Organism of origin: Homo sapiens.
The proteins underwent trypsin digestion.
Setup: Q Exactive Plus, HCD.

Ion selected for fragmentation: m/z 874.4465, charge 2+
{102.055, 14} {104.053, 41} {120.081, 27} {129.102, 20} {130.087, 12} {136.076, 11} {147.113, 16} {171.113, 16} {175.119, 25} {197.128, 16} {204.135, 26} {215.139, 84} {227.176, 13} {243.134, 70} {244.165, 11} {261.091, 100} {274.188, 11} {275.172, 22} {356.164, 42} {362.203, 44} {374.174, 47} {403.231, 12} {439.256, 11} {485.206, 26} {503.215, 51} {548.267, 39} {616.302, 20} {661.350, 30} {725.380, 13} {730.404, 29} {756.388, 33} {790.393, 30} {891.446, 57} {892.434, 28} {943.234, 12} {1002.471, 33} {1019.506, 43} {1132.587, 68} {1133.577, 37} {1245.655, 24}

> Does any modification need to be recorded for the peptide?
Modifications to report: none.

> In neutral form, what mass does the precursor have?
Result 1746.878 Da; calc: (m/z − 1.00728) × 2.

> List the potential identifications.
EIMEILQTELGESAGK
Certainty: firm, 99%

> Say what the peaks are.
147.113,y1
204.135,y2
275.172,y3
362.203,y4
548.267,y6
661.350,y7
790.393,y8
891.446,y9
1019.506,y10
1132.587,y11
243.134,b2
374.174,b3
503.215,b4
616.302,b5
129.102,y1-H2O
130.087,y1-NH3
1002.471,y10-NH3
356.164,b3-H2O
485.206,b4-H2O
102.055,a1
215.139,a2
171.113,int LG
227.176,int IL
261.091,int ME
104.053,Imm-M

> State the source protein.
GRIP and coiled-coil domain-containing protein 2 (GCC2, Q8IWJ2), residues 485 to 500.

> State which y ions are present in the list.
y1, y2, y3, y4, y6, y7, y8, y9, y10 and y11.